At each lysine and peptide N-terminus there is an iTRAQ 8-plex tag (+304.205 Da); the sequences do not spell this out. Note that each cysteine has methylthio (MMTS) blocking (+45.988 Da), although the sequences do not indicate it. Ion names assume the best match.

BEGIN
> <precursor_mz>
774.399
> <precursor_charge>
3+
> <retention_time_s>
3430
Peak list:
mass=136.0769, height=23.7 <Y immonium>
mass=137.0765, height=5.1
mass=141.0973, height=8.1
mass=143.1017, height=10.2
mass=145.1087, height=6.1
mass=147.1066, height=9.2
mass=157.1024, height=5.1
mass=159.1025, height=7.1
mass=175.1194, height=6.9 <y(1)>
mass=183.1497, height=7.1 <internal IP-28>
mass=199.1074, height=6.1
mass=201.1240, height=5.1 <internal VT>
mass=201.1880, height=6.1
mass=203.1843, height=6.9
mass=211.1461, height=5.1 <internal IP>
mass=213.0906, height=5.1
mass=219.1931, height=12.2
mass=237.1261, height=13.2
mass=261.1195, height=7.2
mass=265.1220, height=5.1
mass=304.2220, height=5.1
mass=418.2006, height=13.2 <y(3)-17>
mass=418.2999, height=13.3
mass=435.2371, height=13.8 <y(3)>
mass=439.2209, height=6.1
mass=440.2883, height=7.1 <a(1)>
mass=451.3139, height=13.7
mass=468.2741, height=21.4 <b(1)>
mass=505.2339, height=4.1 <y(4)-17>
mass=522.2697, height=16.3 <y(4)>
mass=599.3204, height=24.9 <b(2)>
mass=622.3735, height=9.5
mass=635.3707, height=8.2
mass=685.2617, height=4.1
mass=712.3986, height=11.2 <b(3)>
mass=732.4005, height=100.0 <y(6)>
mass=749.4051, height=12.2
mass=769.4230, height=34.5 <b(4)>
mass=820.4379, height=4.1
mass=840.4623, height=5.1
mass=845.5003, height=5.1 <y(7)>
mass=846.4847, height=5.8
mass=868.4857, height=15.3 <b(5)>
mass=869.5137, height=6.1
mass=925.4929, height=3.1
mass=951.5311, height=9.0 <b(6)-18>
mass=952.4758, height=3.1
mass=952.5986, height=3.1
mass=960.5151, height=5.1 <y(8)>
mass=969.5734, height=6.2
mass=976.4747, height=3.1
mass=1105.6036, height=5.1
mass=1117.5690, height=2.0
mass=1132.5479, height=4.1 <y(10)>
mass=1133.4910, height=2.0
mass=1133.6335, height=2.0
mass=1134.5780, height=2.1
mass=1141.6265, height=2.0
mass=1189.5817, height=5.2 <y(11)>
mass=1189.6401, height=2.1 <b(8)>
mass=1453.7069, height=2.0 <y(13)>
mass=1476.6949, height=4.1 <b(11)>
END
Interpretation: YMIGVTYGGDDIPLSPYR
Certainty: confident
Share of listed intensity explained: 59%
Cleavages seen: 13 of 17
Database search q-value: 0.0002
Species: Homo sapiens
Neutral mass: 2320.175 Da
Stretches of unproven order: T6-Y7, G9-D10, P13-L14, P16-Y17

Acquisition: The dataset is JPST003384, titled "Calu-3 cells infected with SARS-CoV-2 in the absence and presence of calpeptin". Source organism: Homo sapiens. The sample: strain: Calu-3; material: cells. Protease: trypsin. The instrument used was TripleTOF 5600.